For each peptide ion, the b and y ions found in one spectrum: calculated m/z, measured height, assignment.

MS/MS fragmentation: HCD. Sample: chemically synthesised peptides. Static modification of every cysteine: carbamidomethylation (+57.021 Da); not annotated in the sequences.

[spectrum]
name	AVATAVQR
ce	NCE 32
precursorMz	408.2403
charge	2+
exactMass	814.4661
171.113 34 [b(2)]
175.119 1 [y(1)]
242.150 3 [b(3)]
287.669 1 [y(5)^2]
303.178 1 [y(2)]
402.246 8 [y(3)]
473.283 22 [y(4)]
574.331 34 [y(5)]
645.368 100 [y(6)]
744.436 2 [y(7)]

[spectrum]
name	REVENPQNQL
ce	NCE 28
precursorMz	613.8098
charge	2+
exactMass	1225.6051
260.160 8 [y(2)]
286.151 1 [b(2)]
363.182 7 [b(6)^2]
374.203 9 [y(3)]
385.219 6 [b(3)]
427.212 6 [b(7)^2]
484.233 14 [b(8)^2]
514.262 19 [b(4)]
548.263 31 [b(9)^2]
599.315 21 [y(5)]
628.305 100 [b(5)]
713.358 3 [y(6)]
725.358 3 [b(6)]
853.416 52 [b(7)]
967.459 28 [b(8)]
1095.518 3 [b(9)]

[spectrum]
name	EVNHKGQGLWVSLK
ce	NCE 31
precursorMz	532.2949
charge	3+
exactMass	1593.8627
147.113 74 [y(1)]
229.118 13 [b(2)]
260.197 28 [y(2)]
316.692 8 [y(5)^2]
333.172 1 [b(6)^2]
343.161 2 [b(3)]
347.229 60 [y(3)]
373.234 1 [y(6)^2]
397.201 1 [b(7)^2]
446.297 54 [y(4)]
480.220 5 [b(4)]
482.254 6 [b(9)^2]
558.332 20 [y(10)^2]
575.294 11 [b(10)^2]
608.315 6 [b(5)]
624.828 5 [b(11)^2]
626.862 44 [y(11)^2]
632.377 100 [y(5)]
665.337 5 [b(6)]
668.344 7 [b(12)^2]
683.883 77 [y(12)^2]
724.886 6 [b(13)^2]
733.417 7 [y(13)^2]
745.461 11 [y(6)]
793.395 2 [b(7)]
802.482 45 [y(7)]
850.417 2 [b(8)]
930.541 2 [y(8)]
963.501 8 [b(9)]
987.562 32 [y(9)]
1115.657 14 [y(10)]
1149.580 2 [b(10)]

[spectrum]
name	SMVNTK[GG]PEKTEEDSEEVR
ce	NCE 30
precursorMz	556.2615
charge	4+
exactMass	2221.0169
175.119 9 [y(1)]
219.080 26 [b(2)]
274.187 15 [y(2)]
310.156 2 [y(5)^2]
318.148 6 [b(3)]
403.230 20 [y(3)]
432.191 3 [b(4)]
483.223 9 [y(12)^3]
532.273 19 [y(4)]
533.239 7 [b(5)]
563.936 1 [y(13)^3]
597.618 7 [y(14)^3]
611.283 16 [y(10)^2]
619.305 19 [y(5)]
635.633 3 [y(15)^3]
668.655 7 [y(16)^3]
675.805 5 [y(11)^2]
712.336 3 [y(17)^3]
724.331 100 [y(12)^2]
734.332 13 [y(6)]
775.377 3 [b(6)]
802.367 3 [b(13)^2]
845.400 8 [y(13)^2]
845.883 6 [b(14)^2]
863.374 7 [y(7)]
895.924 9 [y(14)^2]
952.945 5 [y(15)^2]
992.417 6 [y(8)]
1093.464 11 [y(9)]
1221.559 3 [y(10)]
1447.655 1 [y(12)]

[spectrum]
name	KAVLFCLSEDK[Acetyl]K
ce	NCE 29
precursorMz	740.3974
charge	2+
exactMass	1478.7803
147.113 18 [y(1)]
200.139 13 [b(2)]
299.208 33 [b(3)]
317.218 83 [y(2)]
412.292 40 [b(4)]
432.245 18 [y(3)]
534.755 4 [y(8)^2]
559.360 25 [b(5)]
561.288 11 [y(4)]
591.297 2 [y(9)^2]
640.831 1 [y(10)^2]
648.320 34 [y(5)]
676.350 2 [y(11)^2]
719.391 11 [b(6)]
761.404 22 [y(6)]
832.475 15 [b(7)]
919.507 7 [b(8)]
921.435 61 [y(7)]
1048.550 8 [b(9)]
1068.503 100 [y(8)]
1163.577 47 [b(10)]
1181.587 75 [y(9)]
1280.656 45 [y(10)]
1333.682 14 [b(11)]
1351.693 41 [y(11)]

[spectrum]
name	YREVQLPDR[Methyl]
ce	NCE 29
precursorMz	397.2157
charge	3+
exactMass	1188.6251
189.135 37 [y(1)]
201.111 17 [y(3)^2]
225.111 1 [b(3)^2]
274.645 3 [b(4)^2]
304.162 11 [y(2)]
320.172 4 [b(2)]
338.674 4 [b(5)^2]
401.214 100 [y(3)]
449.214 16 [b(3)]
514.298 16 [y(4)]
548.283 31 [b(4)]
642.357 2 [y(5)]
676.341 55 [b(5)]
789.425 2 [b(6)]